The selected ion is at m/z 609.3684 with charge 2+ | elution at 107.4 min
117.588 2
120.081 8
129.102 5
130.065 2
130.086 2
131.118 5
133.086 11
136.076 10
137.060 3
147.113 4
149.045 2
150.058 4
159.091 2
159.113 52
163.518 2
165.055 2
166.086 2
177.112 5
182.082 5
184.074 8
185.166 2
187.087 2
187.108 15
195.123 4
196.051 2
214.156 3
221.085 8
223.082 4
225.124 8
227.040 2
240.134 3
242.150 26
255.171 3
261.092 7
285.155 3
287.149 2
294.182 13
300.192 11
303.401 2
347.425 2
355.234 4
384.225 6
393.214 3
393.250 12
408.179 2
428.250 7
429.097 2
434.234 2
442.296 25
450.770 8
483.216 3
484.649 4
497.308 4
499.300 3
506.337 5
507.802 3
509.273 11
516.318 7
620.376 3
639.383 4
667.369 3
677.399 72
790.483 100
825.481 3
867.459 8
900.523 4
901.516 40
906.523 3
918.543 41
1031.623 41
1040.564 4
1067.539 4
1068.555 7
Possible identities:
#1 SVLQLGNIVFK	confident, 99%
PTMs: none | Elemental formula: C57H96N14O15 | Theoretical neutral mass: 1216.7180 Da | Matched intensity: 68% | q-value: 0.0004 | Source protein: Myosin-11 (MYH11, P35749) | Protein positions: 352-362 | Protein's organism: Homo sapiens | Observed mass: 1216.722 Da
What each peak is: {"Imm-F": 120.081, "y1-18": 129.102, "y1-17": 130.086, "y1": 147.113, "a2": 159.113, "b2": 187.108, "int LQ-28": 214.156, "int LQ": 242.150, "int LGN": 285.155, "y2": 294.182, "b3": 300.192, "int LQL": 355.234, "int GNIV": 384.225, "y3": 393.250, "b4": 428.250, "y4": 506.337, "y9-17(2+)": 507.802, "y9(2+)": 516.318, "y5": 620.376, "y6": 677.399, "y7": 790.483, "b8": 825.481, "y8-17": 901.516, "y8": 918.543, "y9": 1031.623}

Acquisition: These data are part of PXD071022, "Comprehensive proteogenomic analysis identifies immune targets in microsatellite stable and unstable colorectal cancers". Origin (species): Homo sapiens. Take into account that no protease digestion was applied to these peptides. The spectra were recorded on Orbitrap Ascend.